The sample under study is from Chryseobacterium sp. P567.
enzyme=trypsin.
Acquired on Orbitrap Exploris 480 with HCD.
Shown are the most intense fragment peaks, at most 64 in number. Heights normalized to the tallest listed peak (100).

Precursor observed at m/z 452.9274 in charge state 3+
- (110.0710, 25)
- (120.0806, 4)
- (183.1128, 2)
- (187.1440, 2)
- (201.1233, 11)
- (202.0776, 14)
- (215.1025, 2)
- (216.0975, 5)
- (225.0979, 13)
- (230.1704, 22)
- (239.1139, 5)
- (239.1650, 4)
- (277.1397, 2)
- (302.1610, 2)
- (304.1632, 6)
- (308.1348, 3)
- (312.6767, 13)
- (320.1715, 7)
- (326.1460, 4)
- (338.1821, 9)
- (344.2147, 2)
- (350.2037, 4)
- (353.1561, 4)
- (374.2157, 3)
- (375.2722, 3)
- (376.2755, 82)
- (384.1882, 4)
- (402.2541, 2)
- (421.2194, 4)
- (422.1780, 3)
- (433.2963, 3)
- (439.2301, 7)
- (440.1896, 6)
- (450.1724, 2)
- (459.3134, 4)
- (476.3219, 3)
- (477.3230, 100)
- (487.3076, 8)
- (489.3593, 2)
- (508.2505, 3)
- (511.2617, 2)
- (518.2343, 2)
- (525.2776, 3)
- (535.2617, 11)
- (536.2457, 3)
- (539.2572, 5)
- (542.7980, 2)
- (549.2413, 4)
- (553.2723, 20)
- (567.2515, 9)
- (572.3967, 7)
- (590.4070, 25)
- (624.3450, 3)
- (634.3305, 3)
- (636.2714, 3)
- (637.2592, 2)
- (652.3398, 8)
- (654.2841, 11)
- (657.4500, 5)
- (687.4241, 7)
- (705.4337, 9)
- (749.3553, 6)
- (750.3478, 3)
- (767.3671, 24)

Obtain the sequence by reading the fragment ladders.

The precursor ion (m/z 452.9274, charge 3+) has a neutral mass of 1355.760 Da.

Beginning at water plus a proton (19.018), read the y ions from the C-terminus:
y1 376.2755: +357.2577 = K(+229.16)
y2 477.3230: +101.0475 = T
y3 590.4070: +113.0840 = L/I
y4 705.4337: +115.0267 = D
How far from the last y ion to MH+? 651.33 = residues left unassigned

Starting from a proton (1.007), the b series reads from the N-terminus:
b2 201.1233: +200.1160 = a gap (could be L/I + S, or T + V, in either order)
b3 338.1821: +137.0588 = H
b4 439.2301: +101.0480 = T
b5 553.2723: +114.0422 = N
b6 652.3398: +99.0675 = V
b7 767.3671: +115.0273 = D
From the last b ion to the whole peptide (MH+ - H2O): 571.39 = residues left unassigned

The steps fix <gap 200.1160>HTNVDLTK(+229.16), where a mass stands for residues that they leave open. Mass does not tell L from I, so L stands for either.

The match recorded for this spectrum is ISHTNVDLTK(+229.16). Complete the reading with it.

IS weighs 200.116, for the gap of 200.1160.
The peptide's calculated mass is 1355.761 Da.

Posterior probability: 0.99
Fragment assignments: 376.2755 (y1); 477.3230 (y2); 239.1650 (y2++); 590.4070 (y3); 705.4337 (y4); 201.1233 (b2); 338.1821 (b3); 439.2301 (b4); 553.2723 (b5); 277.1397 (b5++); 652.3398 (b6); 767.3671 (b7); 384.1882 (b7++); 459.3134 (y2-H2O); 572.3967 (y3-H2O); 687.4241 (y4-H2O); 344.2147 (y4-H2O++); 183.1128 (b2-H2O); 320.1715 (b3-H2O); 421.2194 (b4-H2O); 535.2617 (b5-H2O); 536.2457 (b5-NH3); 634.3305 (b6-H2O); 749.3553 (b7-H2O); 750.3478 (b7-NH3); 525.2776 (a5); 624.3450 (a6); 215.1025 (int. VD); 216.0975 (int. TN); 225.0979 (int. SH); 239.1139 (int. HT); 308.1348 (int. SHT-H2O); 326.1460 (int. SHT); 353.1561 (int. HTN); 440.1896 (int. SHTN); 110.0710 (H immonium); 230.1704 (intact tag)